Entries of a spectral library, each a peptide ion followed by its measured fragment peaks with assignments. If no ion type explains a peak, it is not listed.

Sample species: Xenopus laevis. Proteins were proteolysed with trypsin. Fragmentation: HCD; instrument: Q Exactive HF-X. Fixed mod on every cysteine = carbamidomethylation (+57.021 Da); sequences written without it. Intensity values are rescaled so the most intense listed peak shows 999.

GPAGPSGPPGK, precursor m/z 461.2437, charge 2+
BEGIN PEAKS
775.375 : 16 (b10)
767.406 : 710 (y9)
749.393 : 30 (y9-H2O)
718.350 : 17 (b9)
696.369 : 777 (y8)
639.348 : 539 (y7)
621.337 : 27 (y7-H2O)
603.289 : 26 (b8-H2O)
542.294 : 141 (y6)
524.283 : 14 (y6-H2O)
524.245 : 37 (b7)
506.236 : 26 (b7-H2O)
493.240 : 25 (PSGPPG internal)
467.225 : 30 (b6)
455.262 : 247 (y5)
452.733 : 36 (precursor-NH3++)
452.237 : 13 (precursor-H2O++)
449.215 : 44 (b6-H2O)
432.733 : 184 (y10++)
398.241 : 379 (y4)
380.229 : 48 (y4-H2O)
380.192 : 16 (b5)
352.199 : 19 (a5)
348.688 : 24 (y8++)
339.684 : 17 (y8-H2O++)
339.166 : 13 (PSGP internal)
320.177 : 95 (y7++)
309.156 : 16 (GPPG internal)
301.188 : 241 (y3)
299.135 : 14 (GPSG internal)
283.177 : 36 (y3-H2O)
283.141 : 192 (b4)
255.146 : 98 (a4)
252.135 : 17 (GPP internal)
242.114 : 22 (GPS internal)
226.119 : 260 (b3)
224.104 : 23 (GPS-H2O internal)
208.109 : 136 (b3-H2O)
204.135 : 202 (y2)
198.124 : 92 (a3)
187.108 : 14 (y2-NH3)
186.124 : 35 (y2-H2O)
169.098 : 75 (PA internal)
155.082 : 999 (b2)
147.113 : 122 (y1)
141.103 : 77 (PA-CO internal)
130.087 : 55 (y1-NH3)
129.103 : 126 (y1-H2O)
127.087 : 884 (a2)
END PEAKS
Match confidence: 99%

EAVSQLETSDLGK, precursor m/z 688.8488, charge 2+
BEGIN PEAKS
1176.608 : 126 (y11)
1077.541 : 772 (y10)
1060.522 : 47 (y10-NH3)
1059.532 : 61 (y10-H2O)
990.508 : 166 (y9)
973.483 : 185 (y9-NH3)
972.499 : 59 (y9-H2O)
862.451 : 703 (y8)
844.441 : 43 (y8-H2O)
749.367 : 527 (y7)
739.360 : 16 (b7-H2O)
731.357 : 149 (y7-H2O)
628.331 : 19 (b6)
620.325 : 431 (y6)
610.320 : 57 (b6-H2O)
602.313 : 27 (y6-H2O)
530.762 : 42 (y10-NH3++)
519.277 : 207 (y5)
497.234 : 57 (b5-H2O)
486.752 : 83 (y9-H2O++)
458.224 : 46 (SQLE internal)
433.157 : 32 (ETSD internal)
432.245 : 131 (y4)
417.201 : 16 (TSDL internal)
387.186 : 37 (b4)
386.202 : 40 (AVSQ internal)
373.172 : 16 (SDLG internal)
369.176 : 158 (b4-H2O)
344.182 : 19 (LET internal)
329.182 : 65 (SQL internal)
317.218 : 221 (y3)
315.166 : 45 (VSQ internal)
304.113 : 34 (TSD internal)
300.155 : 163 (b3)
297.156 : 52 (VSQ-H2O internal)
282.144 : 204 (b3-H2O)
272.160 : 22 (a3)
258.144 : 20 (AVS internal)
243.134 : 44 (LE internal)
216.098 : 309 (SQ internal)
204.134 : 282 (y2)
201.087 : 999 (b2)
198.087 : 65 (SQ-H2O internal)
188.102 : 19 (SQ-CO internal)
187.108 : 114 (y2-NH3)
186.124 : 54 (y2-H2O)
183.076 : 187 (b2-H2O)
173.092 : 384 (a2)
147.113 : 63 (y1)
130.086 : 18 (y1-NH3)
129.102 : 72 (y1-H2O)
102.055 : 56 (a1)
101.071 : 71 (Q immonium)
END PEAKS
Match confidence: 99%

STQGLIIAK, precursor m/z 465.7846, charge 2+
BEGIN PEAKS
742.481 : 344 (y7)
725.454 : 426 (y7-NH3)
614.422 : 773 (y6)
557.402 : 117 (y5)
457.281 : 62 (precursor-H2O++ isotope)
456.778 : 61 (precursor-H2O++)
444.318 : 256 (y4)
412.254 : 136 (QGLI internal)
397.281 : 122 (GLII internal)
374.164 : 54 (b4)
331.233 : 501 (y3)
299.171 : 255 (QGL internal)
299.135 : 106 (b3-H2O)
284.196 : 341 (GLI internal)
218.149 : 661 (y2)
201.123 : 236 (y2-NH3)
200.139 : 126 (y2-H2O)
189.087 : 511 (b2)
171.076 : 416 (b2-H2O)
161.092 : 814 (a2)
147.113 : 685 (y1)
130.086 : 354 (y1-NH3)
129.102 : 999 (y1-H2O)
101.071 : 586 (Q immonium)
END PEAKS
Match confidence: 99%